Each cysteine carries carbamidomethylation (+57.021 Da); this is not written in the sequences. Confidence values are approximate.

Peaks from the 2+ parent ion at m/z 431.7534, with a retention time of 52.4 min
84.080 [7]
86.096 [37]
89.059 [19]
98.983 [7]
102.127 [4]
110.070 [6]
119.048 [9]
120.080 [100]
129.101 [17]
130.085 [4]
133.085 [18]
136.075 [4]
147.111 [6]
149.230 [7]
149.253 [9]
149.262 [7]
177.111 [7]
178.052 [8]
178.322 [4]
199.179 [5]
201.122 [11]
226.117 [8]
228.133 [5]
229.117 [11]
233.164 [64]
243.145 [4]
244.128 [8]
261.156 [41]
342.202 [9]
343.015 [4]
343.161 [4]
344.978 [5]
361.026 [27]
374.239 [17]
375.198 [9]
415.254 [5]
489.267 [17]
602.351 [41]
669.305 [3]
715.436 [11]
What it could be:
1) FLIDINK, 99%
Calculated monoisotopic mass: 861.4960 Da; Precursor mass error: -4.4 ppm; Explained intensity: 71%; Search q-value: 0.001
Peaks accounted for: 84.080 is Imm-K-17 | 86.096 is Imm-L/I | 120.080 is Imm-F | 129.101 is y1-18 | 130.085 is y1-17 | 147.111 is y1 | 201.122 is ID-28 internal | 228.133 is IN internal | 229.117 is ID internal | 233.164 is a2 | 243.145 is b2-18 | 244.128 is y2-17 | 261.156 is b2 | 342.202 is LID internal | 343.161 is DIN internal | 374.239 is b3 | 489.267 is b4 | 602.351 is b5 | 715.436 is y6

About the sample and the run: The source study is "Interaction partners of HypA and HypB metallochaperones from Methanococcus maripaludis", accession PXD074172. The material is from Methanococcus maripaludis. Proteins were subjected to digestion with trypsin. The mass spectrometer used for acquisition was Orbitrap Fusion Lumos.